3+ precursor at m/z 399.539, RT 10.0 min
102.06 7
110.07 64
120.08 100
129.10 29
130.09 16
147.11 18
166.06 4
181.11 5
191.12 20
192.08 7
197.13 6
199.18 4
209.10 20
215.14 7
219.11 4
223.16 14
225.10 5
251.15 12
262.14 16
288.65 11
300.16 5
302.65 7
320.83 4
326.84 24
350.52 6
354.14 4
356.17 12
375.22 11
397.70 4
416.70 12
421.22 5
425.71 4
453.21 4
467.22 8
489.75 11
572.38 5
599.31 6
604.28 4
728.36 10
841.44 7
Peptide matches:
  FAHIESHLDK (confidence 99%)
Formula: C54H81N15O16 | Calculated mass: 1195.5986 Da | Backbone bonds with an ion: 8 of 9 | Specificity: one end was not made by the enzyme | Residues the ladder does not order: S6-H7
Peak assignments: 120.08 (immonium F); 110.07 (immonium H); 129.10 (y1-H2O); 326.84 (y8 3+); 209.10 (int AH); 191.12 (a2); 147.11 (y1); 262.14 (y2); 130.09 (y1-NH3); 223.16 (int HI-CO); 251.15 (int HI); 356.17 (b3); 489.75 (y8 2+); 375.22 (y3); 728.36 (y6); 467.22 (int HIES); 102.06 (immonium E); 841.44 (y7); 599.31 (y5); 350.52 (y9 3+); 300.16 (y5 2+); 225.10 (int SH); 181.11 (int AH-CO); 421.22 (y7 2+); 219.11 (b2); 453.21 (int SHLD); 354.14 (int ESH)

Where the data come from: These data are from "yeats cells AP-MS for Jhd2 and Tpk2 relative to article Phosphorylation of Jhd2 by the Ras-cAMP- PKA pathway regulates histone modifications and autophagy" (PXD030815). The sample under study is from Saccharomyces cerevisiae. Digestion enzyme: trypsin. The measurements used Q Exactive HF as the mass spectrometer and HCD for fragmentation.